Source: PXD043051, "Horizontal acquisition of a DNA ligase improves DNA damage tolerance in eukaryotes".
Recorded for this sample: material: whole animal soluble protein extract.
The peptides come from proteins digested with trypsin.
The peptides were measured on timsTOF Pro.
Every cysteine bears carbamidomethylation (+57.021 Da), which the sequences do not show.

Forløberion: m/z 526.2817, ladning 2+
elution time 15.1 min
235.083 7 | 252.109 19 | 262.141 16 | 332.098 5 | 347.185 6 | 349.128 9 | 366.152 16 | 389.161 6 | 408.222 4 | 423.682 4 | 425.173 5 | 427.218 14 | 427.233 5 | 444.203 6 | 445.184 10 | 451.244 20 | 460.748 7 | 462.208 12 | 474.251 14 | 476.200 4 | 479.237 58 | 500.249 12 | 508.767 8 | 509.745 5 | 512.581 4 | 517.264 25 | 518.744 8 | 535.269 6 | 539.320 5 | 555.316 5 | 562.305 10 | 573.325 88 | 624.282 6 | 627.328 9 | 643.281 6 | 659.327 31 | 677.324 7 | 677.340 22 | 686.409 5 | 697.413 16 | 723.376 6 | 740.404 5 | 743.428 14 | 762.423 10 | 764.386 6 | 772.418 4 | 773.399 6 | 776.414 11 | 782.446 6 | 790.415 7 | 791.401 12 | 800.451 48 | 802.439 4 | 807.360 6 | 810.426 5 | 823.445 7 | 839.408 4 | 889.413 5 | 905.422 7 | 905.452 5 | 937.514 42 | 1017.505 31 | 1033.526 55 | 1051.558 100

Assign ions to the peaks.
p: 1051.558
y5: 573.325
b5: 479.237
y8: 800.451
y9: 937.514
b7-H2O: 659.327
b7: 677.340
a5: 451.244
b2: 252.109
b4: 366.152
y2: 262.141
PTID internal: 427.218
y7: 743.428
b5-NH3: 462.208
a8: 762.423
b4-NH3: 349.128
b8: 790.415
y9-NH3++: 460.748
b2-NH3: 235.083
y8-H2O: 782.446
b8-NH3: 773.399
b9: 905.452
y5-H2O: 555.316
y6: 686.409
b8-H2O: 772.418

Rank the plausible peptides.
{"NHGGIPTIDK": "99%"}

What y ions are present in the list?
y2, y5, y6, y7, y8 and y9.

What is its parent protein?
Sulfite oxidase (EDS130_LOCUS26145, A0A814QJ11, Adineta ricciae), residues 149 to 158; the same sequence is also encoded elsewhere (other genes: 6).

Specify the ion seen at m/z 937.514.
The peak at m/z 937.514 comes from y9, that is, the last 9 residues (HGGIPTIDK), charge 1+.